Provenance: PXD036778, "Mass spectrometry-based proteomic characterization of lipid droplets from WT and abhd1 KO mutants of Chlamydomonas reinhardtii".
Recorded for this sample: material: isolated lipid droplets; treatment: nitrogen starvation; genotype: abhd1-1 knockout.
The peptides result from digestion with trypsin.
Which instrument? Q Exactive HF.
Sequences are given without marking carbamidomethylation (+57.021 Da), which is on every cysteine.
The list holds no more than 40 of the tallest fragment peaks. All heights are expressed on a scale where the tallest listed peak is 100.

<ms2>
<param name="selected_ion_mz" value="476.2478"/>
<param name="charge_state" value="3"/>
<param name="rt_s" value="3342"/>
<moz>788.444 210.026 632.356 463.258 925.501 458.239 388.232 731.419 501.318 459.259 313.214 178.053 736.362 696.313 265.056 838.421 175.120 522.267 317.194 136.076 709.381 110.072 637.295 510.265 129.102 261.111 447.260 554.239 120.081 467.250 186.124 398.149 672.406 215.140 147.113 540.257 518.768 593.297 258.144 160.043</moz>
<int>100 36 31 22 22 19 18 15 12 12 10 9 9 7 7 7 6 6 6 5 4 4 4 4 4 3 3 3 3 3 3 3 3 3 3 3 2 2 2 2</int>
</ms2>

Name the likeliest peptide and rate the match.
AAVMEHGVMLAAAR, 0.99

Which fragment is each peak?
y(1) 175.120 | y(3) 317.194 | y(4) 388.232 | y(5) 501.318 | y(6) 632.356 | y(7) 731.419 | y(8) 788.444 | y(9) 925.501 | y(9)++ 463.258 | y(11)++ 593.297 | b(7) 696.313 | y(10)-H2O++ 518.768 | internal-MEH 398.149 | Imm-H 110.072

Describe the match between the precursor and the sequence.
Expected m/z 476.2480; deviation -0.4 ppm.

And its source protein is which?
UBX domain-containing protein (CHLRE_03g200100v5, A0A2K3DZI1), residues 330 to 343.

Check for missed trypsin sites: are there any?
No, none.

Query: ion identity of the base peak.
Ion: y(8). m/z: 788.444. Corresponds to the last 8 residues (GVMLAAAR), charge 1+.